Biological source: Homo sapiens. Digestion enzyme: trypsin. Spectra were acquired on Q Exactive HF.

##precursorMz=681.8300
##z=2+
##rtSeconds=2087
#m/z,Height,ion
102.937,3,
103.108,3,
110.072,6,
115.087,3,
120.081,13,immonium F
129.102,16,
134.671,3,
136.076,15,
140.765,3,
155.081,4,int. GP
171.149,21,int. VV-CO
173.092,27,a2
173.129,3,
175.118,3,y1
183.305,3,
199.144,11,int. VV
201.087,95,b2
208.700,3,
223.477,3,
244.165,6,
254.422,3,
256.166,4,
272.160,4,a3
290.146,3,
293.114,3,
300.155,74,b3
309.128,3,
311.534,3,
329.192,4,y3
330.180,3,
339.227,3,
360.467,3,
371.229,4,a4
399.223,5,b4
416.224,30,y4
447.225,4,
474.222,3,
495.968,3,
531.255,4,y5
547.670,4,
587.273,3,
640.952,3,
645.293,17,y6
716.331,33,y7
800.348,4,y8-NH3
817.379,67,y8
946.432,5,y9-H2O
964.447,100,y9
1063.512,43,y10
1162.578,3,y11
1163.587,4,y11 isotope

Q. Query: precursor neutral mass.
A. The neutral mass is 1361.645 Da, from (m/z − 1.00728) × 2.

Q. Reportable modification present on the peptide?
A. No, there is none to report.

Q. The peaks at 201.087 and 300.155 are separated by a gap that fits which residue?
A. The gap equals 99.068 and corresponds to valine (V), which has a residue mass of 99.068.

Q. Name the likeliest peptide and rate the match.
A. AEVVFTANDSGPR [0.99]